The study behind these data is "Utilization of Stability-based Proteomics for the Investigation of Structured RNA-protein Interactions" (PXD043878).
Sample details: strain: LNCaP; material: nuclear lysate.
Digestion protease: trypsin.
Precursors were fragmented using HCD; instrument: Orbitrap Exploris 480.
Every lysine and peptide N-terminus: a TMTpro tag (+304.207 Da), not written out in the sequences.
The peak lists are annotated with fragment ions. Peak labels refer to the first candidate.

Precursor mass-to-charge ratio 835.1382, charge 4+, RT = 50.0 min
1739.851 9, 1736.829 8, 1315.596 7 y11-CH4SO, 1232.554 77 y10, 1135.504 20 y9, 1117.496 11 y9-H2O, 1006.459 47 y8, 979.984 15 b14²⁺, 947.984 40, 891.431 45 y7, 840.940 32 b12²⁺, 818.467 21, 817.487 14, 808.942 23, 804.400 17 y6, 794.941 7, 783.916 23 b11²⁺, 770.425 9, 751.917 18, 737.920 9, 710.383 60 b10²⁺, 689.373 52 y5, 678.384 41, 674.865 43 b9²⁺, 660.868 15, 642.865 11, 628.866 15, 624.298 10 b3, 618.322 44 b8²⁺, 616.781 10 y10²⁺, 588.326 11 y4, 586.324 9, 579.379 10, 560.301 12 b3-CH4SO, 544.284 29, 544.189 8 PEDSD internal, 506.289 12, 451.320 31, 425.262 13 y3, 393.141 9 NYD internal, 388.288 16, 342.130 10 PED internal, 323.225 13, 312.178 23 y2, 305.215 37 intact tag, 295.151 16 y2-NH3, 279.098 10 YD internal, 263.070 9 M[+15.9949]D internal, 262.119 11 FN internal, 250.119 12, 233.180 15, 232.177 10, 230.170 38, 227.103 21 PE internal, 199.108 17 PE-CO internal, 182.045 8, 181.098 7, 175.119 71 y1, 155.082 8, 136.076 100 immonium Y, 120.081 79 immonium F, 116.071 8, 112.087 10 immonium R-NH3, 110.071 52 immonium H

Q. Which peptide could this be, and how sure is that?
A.
1) GM[+15.9949]DIERVNIAFNYDM[+15.9949]PEDSDTYLHR - 99%

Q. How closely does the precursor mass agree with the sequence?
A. The theoretical value, m/z 835.1411, yields a relative error of -3.4 ppm.

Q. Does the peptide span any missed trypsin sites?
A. 1, after R6.

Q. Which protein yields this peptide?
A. Spliceosome RNA helicase DDX39B (DDX39B, Q13838), residues 350 to 374.